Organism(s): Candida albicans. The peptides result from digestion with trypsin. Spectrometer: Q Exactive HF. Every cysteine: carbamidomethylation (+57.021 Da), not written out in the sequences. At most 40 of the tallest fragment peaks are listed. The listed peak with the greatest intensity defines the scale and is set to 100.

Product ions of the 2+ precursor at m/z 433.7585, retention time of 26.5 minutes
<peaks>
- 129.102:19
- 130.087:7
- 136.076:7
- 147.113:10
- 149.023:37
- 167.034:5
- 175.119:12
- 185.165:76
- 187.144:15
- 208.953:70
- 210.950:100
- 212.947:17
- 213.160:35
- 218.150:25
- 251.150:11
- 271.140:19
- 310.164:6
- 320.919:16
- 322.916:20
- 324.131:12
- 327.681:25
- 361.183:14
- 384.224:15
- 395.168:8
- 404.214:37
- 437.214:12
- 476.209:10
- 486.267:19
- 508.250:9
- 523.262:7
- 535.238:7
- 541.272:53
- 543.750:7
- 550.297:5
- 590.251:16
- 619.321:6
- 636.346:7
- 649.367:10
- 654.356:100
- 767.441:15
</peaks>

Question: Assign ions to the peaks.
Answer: 147.113 is y1; 218.150 is y2; 404.214 is y4; 541.272 is y5; 271.140 is y5²⁺; 654.356 is y6; 327.681 is y6²⁺; 767.441 is y7; 384.224 is y7²⁺; 213.160 is b2; 649.367 is b6; 129.102 is y1-H2O; 130.087 is y1-NH3; 523.262 is y5-H2O; 636.346 is y6-H2O; 185.165 is a2; 251.150 is internal-LH; 324.131 is internal-HGE; 395.168 is internal-HGEA; 437.214 is internal-LHGE

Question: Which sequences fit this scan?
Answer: VILHGEAK
Confidence: very strong, 99%
Looks chimeric with: TLRDPQNDADR, charge 3, m/z 434.21; its peaks: 175.119 is y1; 361.183 is y3; 476.209 is y4; 486.267 is b4; 590.251 is y5